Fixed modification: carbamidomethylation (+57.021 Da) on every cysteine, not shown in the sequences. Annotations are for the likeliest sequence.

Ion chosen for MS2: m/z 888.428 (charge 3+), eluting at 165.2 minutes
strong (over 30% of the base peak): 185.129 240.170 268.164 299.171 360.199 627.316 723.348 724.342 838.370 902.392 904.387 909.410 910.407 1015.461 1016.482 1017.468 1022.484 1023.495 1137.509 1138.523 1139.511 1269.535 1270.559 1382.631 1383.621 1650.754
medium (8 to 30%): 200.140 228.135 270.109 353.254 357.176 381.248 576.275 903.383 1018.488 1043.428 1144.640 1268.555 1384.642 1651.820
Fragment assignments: 910.407 -> y8 iso1; 909.410 -> y8; 268.164 -> int LPG; 838.370 -> y7; 723.348 -> y6; 360.199 -> y3; 627.316 -> int PGILMD; 1015.461 -> b10; 1137.509 -> y10; 1022.484 -> y9; 902.392 -> b9; 1268.555 -> y11; 270.109 -> int DPG; 576.275 -> y5; 381.248 -> int GLLP
Top hit: VM(+15.99)DPGDTGLLPGILMDIADFTDANR
Confidence: fairly confident, 90%
Also possible: none found
Chemical formula: C114H183N29O40S2; Calculated monoisotopic mass: 2662.2619 Da; Share of listed intensity explained: 45%; Bond coverage: 10 of 24; Protein's organism: Streptococcus mutans; Order taken from the database: V1-L9, P11-L14, T21-D22, A23-R25

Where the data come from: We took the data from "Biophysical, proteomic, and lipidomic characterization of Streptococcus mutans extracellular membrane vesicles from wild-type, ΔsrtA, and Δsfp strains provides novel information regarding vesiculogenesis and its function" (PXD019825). Sampled organism(s): Streptococcus mutans serotype C. Experimental condition: material: cytoplasmic membrane; medium: Terleckyj defined medium; genotype: sfp deletion. Cleavage enzyme: trypsin. Instrument = Q Exactive HF.